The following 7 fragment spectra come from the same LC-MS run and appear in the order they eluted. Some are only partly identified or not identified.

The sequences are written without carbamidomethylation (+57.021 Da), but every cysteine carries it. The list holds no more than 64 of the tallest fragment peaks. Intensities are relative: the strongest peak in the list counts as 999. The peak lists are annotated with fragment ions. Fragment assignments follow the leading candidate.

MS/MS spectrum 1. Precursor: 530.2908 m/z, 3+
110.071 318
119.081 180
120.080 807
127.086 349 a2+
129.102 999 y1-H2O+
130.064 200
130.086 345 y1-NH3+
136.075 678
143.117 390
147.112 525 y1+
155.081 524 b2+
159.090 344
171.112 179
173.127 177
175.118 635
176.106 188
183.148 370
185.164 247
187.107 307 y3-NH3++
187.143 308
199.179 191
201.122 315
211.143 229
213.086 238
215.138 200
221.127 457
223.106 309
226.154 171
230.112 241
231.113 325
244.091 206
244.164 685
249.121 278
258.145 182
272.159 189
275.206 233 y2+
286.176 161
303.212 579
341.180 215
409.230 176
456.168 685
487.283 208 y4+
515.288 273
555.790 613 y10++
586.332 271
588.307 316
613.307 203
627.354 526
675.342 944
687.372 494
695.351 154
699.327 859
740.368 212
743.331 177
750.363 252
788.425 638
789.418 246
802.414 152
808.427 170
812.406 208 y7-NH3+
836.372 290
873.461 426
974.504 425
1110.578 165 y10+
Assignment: GPLPLPPSNEVPDKK isolated at M+1
Confidence in the match: 70%
Next best: another sequence or form (30%)

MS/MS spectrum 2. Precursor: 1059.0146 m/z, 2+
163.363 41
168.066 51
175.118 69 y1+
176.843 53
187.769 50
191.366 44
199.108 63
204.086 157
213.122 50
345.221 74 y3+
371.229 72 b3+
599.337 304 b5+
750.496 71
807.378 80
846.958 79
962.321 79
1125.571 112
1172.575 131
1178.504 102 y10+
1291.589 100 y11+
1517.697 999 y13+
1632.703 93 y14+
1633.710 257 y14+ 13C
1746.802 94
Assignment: KIELDPEIEENCVSDLGR isolated at M+1
Confidence in the match: 90%
Modifications: only the fixed ones; Taxon: Mytilus edulis

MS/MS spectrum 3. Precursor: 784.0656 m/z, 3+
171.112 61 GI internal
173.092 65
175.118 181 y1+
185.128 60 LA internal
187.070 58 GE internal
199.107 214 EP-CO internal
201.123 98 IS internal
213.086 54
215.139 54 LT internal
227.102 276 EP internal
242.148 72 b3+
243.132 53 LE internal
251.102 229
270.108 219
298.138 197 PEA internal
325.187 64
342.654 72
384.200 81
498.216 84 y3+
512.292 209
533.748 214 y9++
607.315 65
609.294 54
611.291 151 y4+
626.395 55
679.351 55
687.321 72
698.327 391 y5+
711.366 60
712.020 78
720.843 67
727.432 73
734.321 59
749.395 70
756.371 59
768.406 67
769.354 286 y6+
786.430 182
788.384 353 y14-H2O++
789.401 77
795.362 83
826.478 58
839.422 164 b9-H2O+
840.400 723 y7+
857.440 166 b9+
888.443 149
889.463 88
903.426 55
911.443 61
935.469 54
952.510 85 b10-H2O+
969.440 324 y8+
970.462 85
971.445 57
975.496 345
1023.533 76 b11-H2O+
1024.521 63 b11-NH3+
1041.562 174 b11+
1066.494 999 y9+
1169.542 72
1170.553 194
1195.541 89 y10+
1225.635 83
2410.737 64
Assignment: AGISGEQLTLALEPEAASLYCR isolated at M+1
Confidence in the match: 99%
Modifications: only the fixed ones; Taxon: Mytilus edulis

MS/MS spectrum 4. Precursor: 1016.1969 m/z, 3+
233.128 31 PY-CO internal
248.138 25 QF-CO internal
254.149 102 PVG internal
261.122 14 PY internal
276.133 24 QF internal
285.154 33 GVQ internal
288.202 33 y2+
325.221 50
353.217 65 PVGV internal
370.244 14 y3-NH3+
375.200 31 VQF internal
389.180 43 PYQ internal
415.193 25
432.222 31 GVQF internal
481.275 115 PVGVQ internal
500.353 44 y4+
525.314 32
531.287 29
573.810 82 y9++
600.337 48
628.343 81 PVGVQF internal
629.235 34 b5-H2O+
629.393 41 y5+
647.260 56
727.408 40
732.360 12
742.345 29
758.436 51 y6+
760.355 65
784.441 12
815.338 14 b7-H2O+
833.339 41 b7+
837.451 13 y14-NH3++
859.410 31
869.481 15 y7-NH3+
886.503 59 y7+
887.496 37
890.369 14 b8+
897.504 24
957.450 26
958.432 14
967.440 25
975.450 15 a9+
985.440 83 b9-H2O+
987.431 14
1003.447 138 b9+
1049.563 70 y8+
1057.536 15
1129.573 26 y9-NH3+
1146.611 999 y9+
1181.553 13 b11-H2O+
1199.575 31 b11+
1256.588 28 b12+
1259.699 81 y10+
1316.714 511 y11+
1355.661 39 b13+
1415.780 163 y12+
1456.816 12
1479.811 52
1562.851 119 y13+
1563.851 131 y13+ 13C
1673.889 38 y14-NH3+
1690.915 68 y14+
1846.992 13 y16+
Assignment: ENCKDSVGLPVGVQFVGLPYQEELVLR isolated at M+1
Confidence in the match: 99%
Modifications: only the fixed ones; Taxon: Mytilus edulis

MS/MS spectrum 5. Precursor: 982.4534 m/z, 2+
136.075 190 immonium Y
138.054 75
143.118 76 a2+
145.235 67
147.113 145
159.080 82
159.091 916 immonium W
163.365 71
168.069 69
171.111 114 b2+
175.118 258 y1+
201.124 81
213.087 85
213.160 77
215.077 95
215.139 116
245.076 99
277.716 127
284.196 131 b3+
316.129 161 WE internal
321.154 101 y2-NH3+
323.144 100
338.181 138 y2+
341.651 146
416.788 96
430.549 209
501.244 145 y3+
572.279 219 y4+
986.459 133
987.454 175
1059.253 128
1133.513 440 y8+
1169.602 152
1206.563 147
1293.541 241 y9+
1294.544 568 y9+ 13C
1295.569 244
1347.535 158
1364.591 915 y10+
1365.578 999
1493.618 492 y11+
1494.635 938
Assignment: LGLWEACFNNWAYYR isolated at M+1
Confidence in the match: 99%
Modifications: only the fixed ones

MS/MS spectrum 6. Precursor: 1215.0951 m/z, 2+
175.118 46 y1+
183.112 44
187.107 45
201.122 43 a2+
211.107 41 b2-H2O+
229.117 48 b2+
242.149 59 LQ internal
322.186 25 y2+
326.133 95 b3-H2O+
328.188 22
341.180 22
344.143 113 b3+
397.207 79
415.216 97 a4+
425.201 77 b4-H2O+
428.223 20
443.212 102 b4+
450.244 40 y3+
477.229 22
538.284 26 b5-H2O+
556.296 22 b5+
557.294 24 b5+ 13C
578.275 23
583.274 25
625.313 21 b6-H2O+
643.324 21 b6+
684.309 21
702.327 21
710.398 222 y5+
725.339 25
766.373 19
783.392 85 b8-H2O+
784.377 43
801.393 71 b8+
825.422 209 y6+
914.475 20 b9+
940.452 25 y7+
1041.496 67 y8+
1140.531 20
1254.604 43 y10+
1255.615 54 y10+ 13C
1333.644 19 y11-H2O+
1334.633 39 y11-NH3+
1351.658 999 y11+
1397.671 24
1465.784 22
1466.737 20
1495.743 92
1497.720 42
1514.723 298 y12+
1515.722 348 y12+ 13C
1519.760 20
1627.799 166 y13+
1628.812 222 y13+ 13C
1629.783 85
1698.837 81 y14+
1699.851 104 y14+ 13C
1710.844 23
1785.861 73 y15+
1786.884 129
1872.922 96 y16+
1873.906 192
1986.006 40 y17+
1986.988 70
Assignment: EVDVLSSALYPNVTDDFLQFR isolated at M+1
Confidence in the match: 85%
Next best: another sequence or form (15%)
Modifications: none; Taxon: Mytilus edulis

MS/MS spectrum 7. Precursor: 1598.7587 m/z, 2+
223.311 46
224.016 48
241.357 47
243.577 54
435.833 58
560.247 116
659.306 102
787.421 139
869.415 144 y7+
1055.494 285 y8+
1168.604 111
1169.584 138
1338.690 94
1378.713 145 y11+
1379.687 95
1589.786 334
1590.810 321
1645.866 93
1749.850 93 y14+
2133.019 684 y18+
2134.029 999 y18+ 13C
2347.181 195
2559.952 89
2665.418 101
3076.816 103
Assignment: EFKPQGYN[Deamidated]VPTANCPNPILWMTSLFDR
Confidence in the match: 45%
Next best: EFKPQGYNVPTAN[Deamidated]CPNPILWMTSLFDR (15%); EFKPQGYNVPTANCPNPILWMTSLFDR isolated at M+1 (15%); EFKPQ[Deamidated]GYNVPTANCPNPILWMTSLFDR (15%); another sequence or form (10%)
The 1 Da shift has two readings: isotope or deamidation.
Taxon: Mytilus edulis

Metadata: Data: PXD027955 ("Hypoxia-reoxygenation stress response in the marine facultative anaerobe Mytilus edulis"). Organism: Mytilus edulis. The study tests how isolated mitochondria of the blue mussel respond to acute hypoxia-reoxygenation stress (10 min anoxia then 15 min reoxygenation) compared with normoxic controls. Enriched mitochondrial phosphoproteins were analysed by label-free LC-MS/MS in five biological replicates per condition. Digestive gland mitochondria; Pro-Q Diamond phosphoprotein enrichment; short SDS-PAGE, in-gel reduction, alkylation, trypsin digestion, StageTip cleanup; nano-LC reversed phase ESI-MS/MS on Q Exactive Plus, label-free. Conditions of this sample: material: digestive gland mitochondria; extract: phosphoprotein enrichment; treatment: normoxic control. The protease here was trypsin.